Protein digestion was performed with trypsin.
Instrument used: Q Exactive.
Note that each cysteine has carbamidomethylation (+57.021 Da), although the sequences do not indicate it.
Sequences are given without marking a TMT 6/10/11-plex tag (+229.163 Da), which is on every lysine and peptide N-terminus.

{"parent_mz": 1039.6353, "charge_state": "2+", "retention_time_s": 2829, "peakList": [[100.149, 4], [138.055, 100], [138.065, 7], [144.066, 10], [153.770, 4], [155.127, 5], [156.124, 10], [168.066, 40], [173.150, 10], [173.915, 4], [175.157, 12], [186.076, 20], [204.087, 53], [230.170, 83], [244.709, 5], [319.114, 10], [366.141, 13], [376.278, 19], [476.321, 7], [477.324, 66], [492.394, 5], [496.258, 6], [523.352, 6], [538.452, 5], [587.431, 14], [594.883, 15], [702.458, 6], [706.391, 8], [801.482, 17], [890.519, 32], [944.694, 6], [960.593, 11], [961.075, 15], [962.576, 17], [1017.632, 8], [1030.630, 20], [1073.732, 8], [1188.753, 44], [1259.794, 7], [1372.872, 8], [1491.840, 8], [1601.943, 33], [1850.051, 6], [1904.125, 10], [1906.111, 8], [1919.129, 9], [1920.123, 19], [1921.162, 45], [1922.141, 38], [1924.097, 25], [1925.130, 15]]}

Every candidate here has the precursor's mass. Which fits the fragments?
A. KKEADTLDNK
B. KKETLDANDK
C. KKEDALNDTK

Option C: KKEDALNDTK. The number of matched b and y ions is 6 for A, 5 for B and 13 for C.

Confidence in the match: almost certain, 99%
Explained peaks: intact tag at 230.170; y(2) at 477.324; b(4) at 1188.753; b(8) at 1601.943; y(6) at 890.519; parent-H2O++ at 1030.630; y(1) at 376.278; b(8)++ at 801.482; b(1) at 587.431; y(4) at 706.391; b(3) at 1073.732; b(6) at 1372.872; y(9) at 1491.840; b(5) at 1259.794; b(2) at 944.694